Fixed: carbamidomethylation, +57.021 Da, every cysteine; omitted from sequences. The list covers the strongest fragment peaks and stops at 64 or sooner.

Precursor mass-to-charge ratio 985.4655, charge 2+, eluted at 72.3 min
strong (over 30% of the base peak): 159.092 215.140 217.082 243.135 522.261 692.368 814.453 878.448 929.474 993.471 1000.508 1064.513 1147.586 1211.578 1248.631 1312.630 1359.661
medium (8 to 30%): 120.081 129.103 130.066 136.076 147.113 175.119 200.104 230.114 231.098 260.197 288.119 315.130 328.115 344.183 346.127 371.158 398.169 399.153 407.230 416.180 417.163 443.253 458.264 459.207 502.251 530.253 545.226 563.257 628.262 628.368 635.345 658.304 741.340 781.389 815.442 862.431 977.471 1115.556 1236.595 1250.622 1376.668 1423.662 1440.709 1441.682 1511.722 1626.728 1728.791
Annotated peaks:
y1	147.113
y2	260.197
y3	407.230
y4	522.261
y5	635.345
y6	692.368
y7	878.448
y8	993.471
y9	1064.513
y10	1211.578
y11	1312.630
y13	1511.722
y14	1626.728
b2	243.135
b3	344.183
b4	459.207
b5	530.253
b6	658.304
b9	977.471
y1-H2O	129.103
y4-CH4SO	458.264
y6-CH4SO	628.368
y7-CH4SO	814.453
y8-CH4SO	929.474
y9-CH4SO	1000.508
y10-CH4SO	1147.586
y11-CH4SO	1248.631
y12-NH3	1423.662
b7-H2O	741.340
a2	215.140
a5	502.251
internal-AQ	200.104
internal-TD	217.082
internal-QT	230.114
internal-ET	231.098
internal-TDA	288.119
internal-DAQ	315.130
internal-ETD-H2O	328.115
internal-ETD	346.127
internal-TDAQ	416.180
internal-ETDA	417.163
F immonium	120.081
W immonium	159.092
Sequence: IETDAQTFADWGIDM[Oxidation]LK (confidence 0.99)
Molecular formula: C87H132N20O30S; Error: +1.3 ppm; Cleavages seen: 15 of 16; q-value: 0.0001; Source protein: Alpha-galactosidase (naga, A0A0R4IJL2); Location: 139-155; Organism: Danio rerio; Order not shown by the fragments: I1-E2

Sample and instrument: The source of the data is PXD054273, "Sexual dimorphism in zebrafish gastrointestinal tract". The analysed material came from Danio rerio. Sample conditions: material: gastrointestinal tract. Protease used: trypsin. The mass spectrometer used was Q Exactive HF, with HCD as the fragmentation method.